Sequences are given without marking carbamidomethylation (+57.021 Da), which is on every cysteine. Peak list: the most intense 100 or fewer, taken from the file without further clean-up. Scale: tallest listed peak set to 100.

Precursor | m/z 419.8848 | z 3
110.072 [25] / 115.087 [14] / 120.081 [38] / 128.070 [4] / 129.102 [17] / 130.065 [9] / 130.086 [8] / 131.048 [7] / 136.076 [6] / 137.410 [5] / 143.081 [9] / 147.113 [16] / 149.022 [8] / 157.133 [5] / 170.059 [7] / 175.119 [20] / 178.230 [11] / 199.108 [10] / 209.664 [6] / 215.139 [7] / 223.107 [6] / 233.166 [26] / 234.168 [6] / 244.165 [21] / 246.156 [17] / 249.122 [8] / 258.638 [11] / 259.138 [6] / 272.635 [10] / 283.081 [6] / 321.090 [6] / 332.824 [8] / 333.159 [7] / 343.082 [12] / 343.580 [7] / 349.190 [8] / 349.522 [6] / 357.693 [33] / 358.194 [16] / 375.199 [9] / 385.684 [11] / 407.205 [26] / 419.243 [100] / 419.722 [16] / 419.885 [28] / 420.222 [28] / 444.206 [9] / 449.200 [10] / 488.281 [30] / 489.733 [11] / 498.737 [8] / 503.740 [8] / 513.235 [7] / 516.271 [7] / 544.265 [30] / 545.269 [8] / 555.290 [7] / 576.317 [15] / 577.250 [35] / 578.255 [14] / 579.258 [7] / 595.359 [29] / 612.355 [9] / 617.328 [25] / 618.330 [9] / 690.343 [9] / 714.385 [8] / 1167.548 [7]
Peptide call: SYRHPELEAR
Confidence: near certain, 99%
PTMs: none | Formula: C54H84N18O17 | Monoisotopic mass: 1256.6262 Da | Precursor mass error: +5.1 ppm | Explained intensity: 36% | Bonds covered: 7 of 9 | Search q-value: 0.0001 | Measured neutral mass: 1256.633 Da | Residues the ladder does not order: S1-R3
Peak labels:
immonium H	110.072
immonium Y	136.076
y1	175.119
a2	223.107
y2	246.156
b4++	272.635
y6++	357.693
y6++ isotope	358.194
y3	375.199
b6++	385.684
b3	407.205
precursor+++	419.885
precursor+++ isotope	420.222
y4	488.281
a4	516.271
b4	544.265
b4 isotope	545.269
y5	617.328
y5 isotope	618.330
y6	714.385

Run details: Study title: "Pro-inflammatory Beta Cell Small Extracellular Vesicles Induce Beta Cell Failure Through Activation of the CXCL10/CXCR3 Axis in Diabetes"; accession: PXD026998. Organism of origin: Mus musculus. Recorded for this sample: strain: MIN6; material: small extracellular vesicles from beta cells; treatment: pro-inflammatory cytokines. Proteins were subjected to digestion with trypsin. Acquisition details: instrument Orbitrap Fusion Lumos, fragmentation HCD.